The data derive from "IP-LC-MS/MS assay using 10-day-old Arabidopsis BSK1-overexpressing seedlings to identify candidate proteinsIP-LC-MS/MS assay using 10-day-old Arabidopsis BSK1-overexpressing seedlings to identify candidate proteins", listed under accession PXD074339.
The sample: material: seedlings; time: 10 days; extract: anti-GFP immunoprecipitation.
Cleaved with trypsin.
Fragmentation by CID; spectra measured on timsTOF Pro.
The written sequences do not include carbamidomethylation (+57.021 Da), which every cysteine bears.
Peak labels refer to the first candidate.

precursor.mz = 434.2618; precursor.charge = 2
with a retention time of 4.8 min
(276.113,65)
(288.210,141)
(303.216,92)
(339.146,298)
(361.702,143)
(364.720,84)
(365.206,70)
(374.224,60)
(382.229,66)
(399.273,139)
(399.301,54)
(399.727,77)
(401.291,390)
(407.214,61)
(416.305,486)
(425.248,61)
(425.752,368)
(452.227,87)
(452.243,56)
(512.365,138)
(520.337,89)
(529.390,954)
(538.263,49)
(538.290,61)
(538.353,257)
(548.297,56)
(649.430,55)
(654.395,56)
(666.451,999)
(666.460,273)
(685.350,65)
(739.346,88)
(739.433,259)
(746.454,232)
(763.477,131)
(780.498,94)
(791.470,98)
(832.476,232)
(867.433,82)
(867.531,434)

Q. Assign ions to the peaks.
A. 303.216: y2+ | 416.305: y3+ | 529.390: y4+ | 666.451: y5+ | 780.498: y6+ | 339.146: b3+ | 452.227: b4+ | 399.273: y3-NH3+ | 512.365: y4-NH3+ | 649.430: y5-NH3+ | 763.477: y6-NH3+ | 382.229: y6-NH3++ | 548.297: b5-NH3+ | 425.752: parent-NH3++ | 867.531: parent+

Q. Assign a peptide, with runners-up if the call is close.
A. SNHLLRK [high, 99%]

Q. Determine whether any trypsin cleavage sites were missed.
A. Yes, 1; the enzyme did not cut after R6.